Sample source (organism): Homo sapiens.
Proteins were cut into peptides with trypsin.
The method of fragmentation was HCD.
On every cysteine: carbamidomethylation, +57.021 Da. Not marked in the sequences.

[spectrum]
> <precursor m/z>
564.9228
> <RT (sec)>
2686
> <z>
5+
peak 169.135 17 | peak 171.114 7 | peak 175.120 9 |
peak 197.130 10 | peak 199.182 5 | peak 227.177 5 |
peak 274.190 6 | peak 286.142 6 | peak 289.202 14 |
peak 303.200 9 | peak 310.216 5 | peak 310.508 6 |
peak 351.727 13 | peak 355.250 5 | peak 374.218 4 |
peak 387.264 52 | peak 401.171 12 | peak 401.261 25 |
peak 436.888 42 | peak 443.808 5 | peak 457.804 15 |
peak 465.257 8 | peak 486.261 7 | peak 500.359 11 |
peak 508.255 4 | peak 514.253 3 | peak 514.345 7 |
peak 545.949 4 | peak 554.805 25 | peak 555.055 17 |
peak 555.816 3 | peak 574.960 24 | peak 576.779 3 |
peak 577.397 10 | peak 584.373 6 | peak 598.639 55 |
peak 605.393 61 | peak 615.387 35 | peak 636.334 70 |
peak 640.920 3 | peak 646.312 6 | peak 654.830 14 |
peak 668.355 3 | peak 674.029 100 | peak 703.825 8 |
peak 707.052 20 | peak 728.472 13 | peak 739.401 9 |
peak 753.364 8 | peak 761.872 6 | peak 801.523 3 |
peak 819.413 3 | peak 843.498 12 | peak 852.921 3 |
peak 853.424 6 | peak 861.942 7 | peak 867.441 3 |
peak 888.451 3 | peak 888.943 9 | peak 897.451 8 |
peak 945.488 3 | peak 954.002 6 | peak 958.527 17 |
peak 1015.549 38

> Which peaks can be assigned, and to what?
175.120,y1 +R
374.218,y4 +GAA
465.257,y8++
310.508,y8+++
654.830,y11++ +SYE
436.888,y11+++
761.872,y13++ +VD
508.255,y13+++
545.949,y14+++ +I
861.942,y15++ +S
574.960,y15+++
897.451,y16++ +A
598.639,y16+++
954.002,y17++ +L
636.334,y17+++
674.029,y18+++ +I
707.052,y19+++ +V
739.401,y20+++ +P
355.250,b3 +VVR
605.393,b5 +LH
303.200,b5++
351.727,b6++ +P
801.523,b7 +V
401.261,b7++
457.804,b8++ +I
514.345,b9++ +L
646.312,y11-NH3++
703.825,y12-NH3++
753.364,y13-NH3++
853.424,y15-NH3++
888.451,y16-H2O++
888.943,y16-NH3++
945.488,y17-NH3++
584.373,b11-H2O++
640.920,b12-H2O++
577.397,a5
169.135,internal-PV-CO
197.130,internal-PV
199.182,internal-IL-CO
227.177,internal-IL
310.216,internal-PVI

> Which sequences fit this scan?
VVRLHPVILASIVDSYERRNEGAAR [very strong, 99%]
Likely also present: LGDDIDLIVR, charge 2, m/z 564.82; its peaks: b2 171.114, y2 274.190, b3 286.142, b4 401.171, y4 500.359, b5 514.253, y5 615.387, y6 728.472, y7 843.498, y8 958.527, y9 1015.549